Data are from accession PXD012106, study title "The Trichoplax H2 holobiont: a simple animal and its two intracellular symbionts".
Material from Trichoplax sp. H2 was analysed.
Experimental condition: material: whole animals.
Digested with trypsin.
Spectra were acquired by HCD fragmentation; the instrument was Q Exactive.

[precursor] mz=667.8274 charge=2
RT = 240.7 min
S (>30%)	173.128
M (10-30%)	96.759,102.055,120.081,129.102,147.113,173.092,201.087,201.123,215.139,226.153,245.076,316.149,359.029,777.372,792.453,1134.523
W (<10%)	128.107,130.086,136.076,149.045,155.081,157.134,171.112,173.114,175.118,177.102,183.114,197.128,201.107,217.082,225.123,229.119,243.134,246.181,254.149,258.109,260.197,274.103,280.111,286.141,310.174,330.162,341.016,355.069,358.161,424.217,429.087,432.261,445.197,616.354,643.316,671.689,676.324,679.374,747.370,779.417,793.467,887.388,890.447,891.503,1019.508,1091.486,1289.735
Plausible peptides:
#1 SLDELTDEWVK (99%)
Calculated mass: 1333.6402 Da | Explained intensity: 45% | Cleavages seen: 8 of 10 | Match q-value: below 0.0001 | Source protein: ADF-H domain-containing protein (TRIADDRAFT_61212, B3SAC4) | Position in protein: 191-201
Ions assigned: 173.128 [a2]; 201.123 [b2]; 129.102 [y1-18]; 147.113 [y1]; 777.372 [y6]; 102.055 [immonium E]; 316.149 [b3]; 1134.523 [y9]; 890.447 [y7]; 130.086 [y1-17]; 246.181 [y2]; 358.161 [internal LDE]; 432.261 [y3]; 1019.508 [y8]; 676.324 [y5]; 445.197 [b4]; 183.114 [b2-18]